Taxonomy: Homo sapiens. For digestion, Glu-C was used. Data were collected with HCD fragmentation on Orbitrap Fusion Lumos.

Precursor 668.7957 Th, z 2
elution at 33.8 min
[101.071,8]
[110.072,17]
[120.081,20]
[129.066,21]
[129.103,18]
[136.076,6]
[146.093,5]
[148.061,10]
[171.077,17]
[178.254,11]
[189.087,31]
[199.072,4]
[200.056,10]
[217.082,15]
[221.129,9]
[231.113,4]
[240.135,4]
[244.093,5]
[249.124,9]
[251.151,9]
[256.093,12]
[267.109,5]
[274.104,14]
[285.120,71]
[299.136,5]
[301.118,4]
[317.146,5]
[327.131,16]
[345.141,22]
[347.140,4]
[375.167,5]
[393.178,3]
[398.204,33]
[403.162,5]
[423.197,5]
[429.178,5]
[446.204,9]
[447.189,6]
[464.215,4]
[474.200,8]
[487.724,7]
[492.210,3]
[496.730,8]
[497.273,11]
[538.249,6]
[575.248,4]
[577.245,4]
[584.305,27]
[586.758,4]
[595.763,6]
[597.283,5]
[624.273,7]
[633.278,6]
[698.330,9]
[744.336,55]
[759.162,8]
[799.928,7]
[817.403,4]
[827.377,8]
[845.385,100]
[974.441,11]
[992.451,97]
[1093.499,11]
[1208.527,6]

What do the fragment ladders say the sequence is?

At charge 2+, a precursor m/z of 668.7957 gives a neutral mass of 1335.577 Da.

Series: y; read from: C-terminus; start: water plus a proton (19.018):
y1 148.061: +129.043 = E
y2 285.120: +137.059 = H
y3 398.204: +113.084 = L/I
y4 497.273: +99.069 = V
y5 584.305: +87.032 = S
y6 744.336: +160.031 = C(+57.02)
y7 845.385: +101.049 = T
y8 992.451: +147.066 = F
y9 1093.499: +101.048 = T
y10 1208.527: +115.028 = a gap consistent with D
Subtract the last y ion from the whole peptide (MH+): 128.06 = a gap that fits Q, or A + G (order open)

b series (read from the N-terminus; start 1.007, a proton):
b 129.066: +128.059 = a gap that fits Q, or A + G (order open)
b 244.093: +115.027 = a gap consistent with D
b 345.141: +101.048 = T
b 492.210: +147.069 = F

Putting the steps together: (128.059 Da)(115.027 Da)TFTC(+57.02)SVLHE. This is not a full sequence. Any L could be I.

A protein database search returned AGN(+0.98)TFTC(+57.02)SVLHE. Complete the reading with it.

AG accounts for the 128.059 gap (calc. 128.059).
N(+0.98) accounts for the 115.027 gap (calc. 115.027).
The whole peptide comes to 1335.577 Da, against 1335.577 measured.

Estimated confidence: 0.99
Fragment annotation: 101.07 = a2, 110.07 = Imm-H, 120.08 = Imm-F, 129.07 = b2, 148.06 = y1, 189.09 = internal-N(+0.98)T-CO, 199.07 = internal-N(+0.98)T-H2O, 217.08 = internal-N(+0.98)T, 221.13 = internal-TF-CO, 231.11 = internal-TF-H2O, 244.09 = b3, 249.12 = internal-TF, 251.15 = internal-LH, 256.09 = internal-GN(+0.98)T-H2O, 267.11 = y2-H2O, 274.10 = internal-GN(+0.98)T, 285.12 = y2, 317.15 = a4, 327.13 = b4-H2O, 345.14 = b4, 347.14 = internal-C(+57.02)SV, 398.20 = y3, 423.20 = y7(2+), 464.22 = a5, 474.20 = b5-H2O, 487.72 = y8-H2O(2+), 492.21 = b5, 496.73 = y8(2+), 497.27 = y4, 538.25 = y9-H2O(2+), 575.25 = b6-H2O, 584.31 = y5, 586.76 = b11-NH3(2+), 595.76 = y10-H2O(2+), 624.27 = y11-H2O(2+), 633.28 = y11(2+), 744.34 = y6, 827.38 = y7-H2O, 845.39 = y7, 974.44 = y8-H2O, 992.45 = y8, 1093.50 = y9, 1208.53 = y10